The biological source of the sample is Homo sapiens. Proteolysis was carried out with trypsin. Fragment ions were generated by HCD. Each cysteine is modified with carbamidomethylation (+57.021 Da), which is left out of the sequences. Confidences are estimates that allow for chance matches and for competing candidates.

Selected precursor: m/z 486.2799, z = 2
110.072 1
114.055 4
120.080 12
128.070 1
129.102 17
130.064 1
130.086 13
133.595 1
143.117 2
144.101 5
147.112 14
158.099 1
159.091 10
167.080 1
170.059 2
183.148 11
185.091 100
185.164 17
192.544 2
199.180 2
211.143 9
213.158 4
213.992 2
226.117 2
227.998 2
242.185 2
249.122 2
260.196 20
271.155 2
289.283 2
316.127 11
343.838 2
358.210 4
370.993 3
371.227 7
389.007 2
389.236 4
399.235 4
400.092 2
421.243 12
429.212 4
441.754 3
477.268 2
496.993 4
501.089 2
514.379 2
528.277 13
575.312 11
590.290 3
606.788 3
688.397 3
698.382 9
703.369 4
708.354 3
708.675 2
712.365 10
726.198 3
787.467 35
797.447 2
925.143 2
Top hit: (ac)-AAVLWELK (0.99)
Mods: acetylation on the N-terminus; Theoretical neutral mass: 970.5488 Da; Intensity explained: 72%; Backbone bonds with an ion: 7 of 7; Measured neutral mass: 970.545 Da
Peak identities:
114.055,b1
129.102,y1-H2O
130.086,y1-NH3
147.112,y1
159.091,imm W
167.080,b2-H2O
185.091,b2
185.164,VL-CO internal
213.158,VL internal
242.185,y2-H2O
260.196,y2
316.127,WE internal
371.227,y3-H2O
389.236,y3
399.235,VLW internal
421.243,y7-NH3^2+
429.212,LWE internal
528.277,VLWE internal
575.312,y4
688.397,y5
712.365,b6
787.467,y6